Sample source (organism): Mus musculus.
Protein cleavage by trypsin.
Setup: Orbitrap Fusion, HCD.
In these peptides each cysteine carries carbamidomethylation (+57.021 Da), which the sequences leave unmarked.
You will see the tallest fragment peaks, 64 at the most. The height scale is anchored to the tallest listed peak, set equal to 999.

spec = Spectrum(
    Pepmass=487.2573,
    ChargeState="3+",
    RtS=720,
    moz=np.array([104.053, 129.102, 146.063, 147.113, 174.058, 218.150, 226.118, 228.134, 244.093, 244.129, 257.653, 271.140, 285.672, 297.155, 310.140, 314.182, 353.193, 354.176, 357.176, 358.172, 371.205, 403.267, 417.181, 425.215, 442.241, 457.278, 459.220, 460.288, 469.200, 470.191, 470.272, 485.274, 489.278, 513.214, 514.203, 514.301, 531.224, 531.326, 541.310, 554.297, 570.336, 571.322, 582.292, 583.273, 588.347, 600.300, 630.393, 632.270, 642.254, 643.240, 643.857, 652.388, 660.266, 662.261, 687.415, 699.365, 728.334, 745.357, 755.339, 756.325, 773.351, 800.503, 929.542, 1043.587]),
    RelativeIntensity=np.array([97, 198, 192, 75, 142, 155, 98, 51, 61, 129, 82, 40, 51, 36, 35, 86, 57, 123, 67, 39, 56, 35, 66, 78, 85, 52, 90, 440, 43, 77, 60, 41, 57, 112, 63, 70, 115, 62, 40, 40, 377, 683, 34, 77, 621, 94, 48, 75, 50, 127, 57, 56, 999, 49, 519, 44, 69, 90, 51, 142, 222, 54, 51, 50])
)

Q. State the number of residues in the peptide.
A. Length: 11 residues.

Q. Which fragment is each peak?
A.
imm(M) 104.053
y_1-H2O 129.102
a_1 146.063
y_1 147.113
b_1 174.058
y_2 218.150
int VQ 228.134
int NE 244.093
int DK 244.129
int K(gg)A 314.182
int NEL 357.176
int DKN 358.172
int QK(gg) 371.205
b_3 417.181
int QK(gg)A 442.241
y_3 460.288
int VQK(gg) 470.272
int KNEL 485.274
b_4-H2O 513.214
b_4 531.224
int VQK(gg)A 541.310
y_4-H2O 570.336
y_4-NH3 571.322
y_4 588.347
a_5 632.270
b_5-H2O 642.254
b_5-NH3 643.240
y_10 2+ 643.857
b_5 660.266
y_5 687.415
a_6 745.357
b_6-H2O 755.339
b_6-NH3 756.325
b_6 773.351
y_6 800.503
y_7 929.542
y_8 1043.587

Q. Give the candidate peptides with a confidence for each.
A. (ac)-MDKNELVQK(gg)AK
Probability correct: 0.99
Close rivals: none found

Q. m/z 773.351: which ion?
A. The signal at m/z 773.351 is annotated b_6: the first 6 residues (MDKNEL), charge 1+.

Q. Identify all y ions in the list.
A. y1, y2, y3, y4, y5, y6, y7, y8 and y10.

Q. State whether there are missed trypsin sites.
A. It contains 1, located after K3.